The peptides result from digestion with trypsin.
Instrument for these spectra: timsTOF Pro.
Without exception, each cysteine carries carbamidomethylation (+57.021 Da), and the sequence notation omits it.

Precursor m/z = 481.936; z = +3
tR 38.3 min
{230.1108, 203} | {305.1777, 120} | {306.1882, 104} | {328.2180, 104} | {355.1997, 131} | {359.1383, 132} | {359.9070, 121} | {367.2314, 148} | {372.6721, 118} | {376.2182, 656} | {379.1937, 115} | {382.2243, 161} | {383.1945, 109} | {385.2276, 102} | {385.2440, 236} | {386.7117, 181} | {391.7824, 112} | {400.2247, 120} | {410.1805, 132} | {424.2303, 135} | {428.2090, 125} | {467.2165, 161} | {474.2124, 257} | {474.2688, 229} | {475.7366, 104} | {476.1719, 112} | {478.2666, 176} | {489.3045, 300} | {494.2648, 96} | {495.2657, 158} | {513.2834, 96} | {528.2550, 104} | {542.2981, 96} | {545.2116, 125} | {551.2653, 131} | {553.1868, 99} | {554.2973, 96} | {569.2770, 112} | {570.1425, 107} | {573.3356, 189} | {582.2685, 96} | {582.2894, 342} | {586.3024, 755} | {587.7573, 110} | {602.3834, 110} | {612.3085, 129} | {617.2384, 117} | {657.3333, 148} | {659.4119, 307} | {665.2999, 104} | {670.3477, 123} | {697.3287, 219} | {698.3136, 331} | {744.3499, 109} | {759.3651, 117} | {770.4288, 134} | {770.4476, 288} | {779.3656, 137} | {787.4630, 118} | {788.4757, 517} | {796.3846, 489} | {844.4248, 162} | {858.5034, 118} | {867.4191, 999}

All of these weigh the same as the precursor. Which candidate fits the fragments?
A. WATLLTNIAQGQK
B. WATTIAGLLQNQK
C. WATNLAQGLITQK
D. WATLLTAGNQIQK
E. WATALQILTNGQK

C
Matches (b and y ions) = 0 for A, 0 for B, 8 for C, 0 for D and 0 for E.

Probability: 99%
Assigned peaks:
mz,ion
586.3024,b5
376.2182,y3
659.4119,y6
489.3045,y4
770.4476,y7-NH3
385.2440,internal GLIT
657.3333,b6
787.4630,y7
858.5034,y8
569.2770,b5-NH3
602.3834,y5
385.2276,y7-H2O 2+